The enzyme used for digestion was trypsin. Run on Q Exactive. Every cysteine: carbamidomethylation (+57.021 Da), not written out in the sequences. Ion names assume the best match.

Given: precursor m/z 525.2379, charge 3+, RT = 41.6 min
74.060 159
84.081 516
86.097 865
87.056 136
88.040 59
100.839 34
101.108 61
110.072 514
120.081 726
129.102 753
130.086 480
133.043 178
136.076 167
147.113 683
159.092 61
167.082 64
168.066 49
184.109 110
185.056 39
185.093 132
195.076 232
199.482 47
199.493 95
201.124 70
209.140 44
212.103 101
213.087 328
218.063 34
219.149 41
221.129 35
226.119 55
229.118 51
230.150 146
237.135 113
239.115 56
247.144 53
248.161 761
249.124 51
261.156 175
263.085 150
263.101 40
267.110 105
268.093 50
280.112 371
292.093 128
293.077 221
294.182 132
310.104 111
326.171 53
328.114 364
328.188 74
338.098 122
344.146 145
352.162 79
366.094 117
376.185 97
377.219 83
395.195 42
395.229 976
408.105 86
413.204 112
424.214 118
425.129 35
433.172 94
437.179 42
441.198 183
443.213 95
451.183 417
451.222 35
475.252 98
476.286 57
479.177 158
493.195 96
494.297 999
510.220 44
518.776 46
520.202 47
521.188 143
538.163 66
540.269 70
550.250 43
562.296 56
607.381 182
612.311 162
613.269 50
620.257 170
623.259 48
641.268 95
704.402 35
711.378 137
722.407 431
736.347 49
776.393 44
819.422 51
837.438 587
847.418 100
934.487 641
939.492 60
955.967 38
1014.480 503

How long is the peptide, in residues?
The peptide has 13 residues.

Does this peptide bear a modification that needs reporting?
No, none to report.

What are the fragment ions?
y1^2 74.060; imm K-NH3 84.081; imm L/I 86.097; imm N 87.056; imm D 88.040; imm K 101.108; imm H 110.072; imm F 120.081; y1-H2O 129.102; y1-NH3 130.086; a1 133.043; y1 147.113; y2 261.156; a2 280.112; internal-PDI 326.171; internal-DDP 328.114; internal-DIV 328.188; internal-HVD 352.162; y3 376.185; internal-DPDI 441.198; y4 475.252; y9^2 518.776; b4 538.163; internal-PDIVH 562.296; y5 612.311; y6 711.378; y8 939.492

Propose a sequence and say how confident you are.
CFDDPDIVHVDNK, very strong, 99%
Likely interfering peptide: NPDDIVFTK/2 at m/z 524.77, with b2 212.103; y2 248.161; y3 395.229; y4 494.297; y5 607.381; y6 722.407; y7 837.438; y8 934.487